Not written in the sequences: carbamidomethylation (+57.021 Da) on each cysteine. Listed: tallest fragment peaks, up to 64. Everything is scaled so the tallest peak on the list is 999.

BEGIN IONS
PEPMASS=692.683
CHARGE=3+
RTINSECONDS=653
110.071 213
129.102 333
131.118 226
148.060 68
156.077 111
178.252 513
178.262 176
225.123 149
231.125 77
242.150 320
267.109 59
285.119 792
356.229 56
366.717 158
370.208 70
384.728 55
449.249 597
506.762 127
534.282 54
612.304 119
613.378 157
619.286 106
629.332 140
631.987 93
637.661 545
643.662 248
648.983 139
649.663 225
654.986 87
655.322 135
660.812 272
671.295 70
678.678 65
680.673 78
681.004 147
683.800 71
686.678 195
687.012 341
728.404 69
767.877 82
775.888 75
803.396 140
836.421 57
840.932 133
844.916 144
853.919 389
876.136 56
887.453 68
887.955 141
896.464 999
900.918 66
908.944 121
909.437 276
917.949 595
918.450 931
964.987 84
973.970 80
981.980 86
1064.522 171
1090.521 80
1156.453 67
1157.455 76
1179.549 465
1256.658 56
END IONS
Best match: LQQTAGRHGDDLRNTKHE (99%)
Mods: none | Molecular formula: C84H138N32O30 | Monoisotopic mass: 2075.0257 Da | Intensity explained: 62% | Backbone bonds with an ion: 9 of 17 | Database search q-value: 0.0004 | Protein: Keratin, type II cytoskeletal 5 (KRT5, P13647) | Observed mass: 2075.027 Da
Peak labels:
| m/z | ion |
|---|---|
| 148.06 | y1 |
| 285.12 | y2 |
| 449.25 | y7(2+) |
| 506.76 | y8(2+) |
| 767.88 | y13(2+) |
| 803.40 | y14(2+) |
| 853.92 | y15(2+) |
| 917.95 | y16(2+) |
| 612.30 | y16(3+) |
| 981.98 | y17(2+) |
| 654.99 | y17(3+) |
| 242.15 | b2 |
| 370.21 | b3 |
| 1064.52 | b10 |
| 1179.55 | b11 |
| 896.46 | b16(2+) |
| 964.99 | b17(2+) |
| 267.11 | y2-18 |
| 844.92 | y15-18(2+) |
| 908.94 | y16-18(2+) |
| 909.44 | y16-17(2+) |
| 225.12 | b2-17 |
| 887.45 | b16-18(2+) |
| 887.96 | b16-17(2+) |
| 686.68 | parent-18(3+) |
| 687.01 | parent-17(3+) |
| 110.07 | imm. H |
| 655.32 | y17(3+)+i |
| 918.45 | y16(2+)+i |

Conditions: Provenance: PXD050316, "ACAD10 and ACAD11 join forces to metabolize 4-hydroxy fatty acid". The sample analysed here came from Homo sapiens. Recorded for this sample: material: cell lysate affinity pull-down; extract: anti-HA pull-down. Protease for the digest: Glu-C. The spectra come from Orbitrap Fusion Lumos, and fragmentation was by HCD.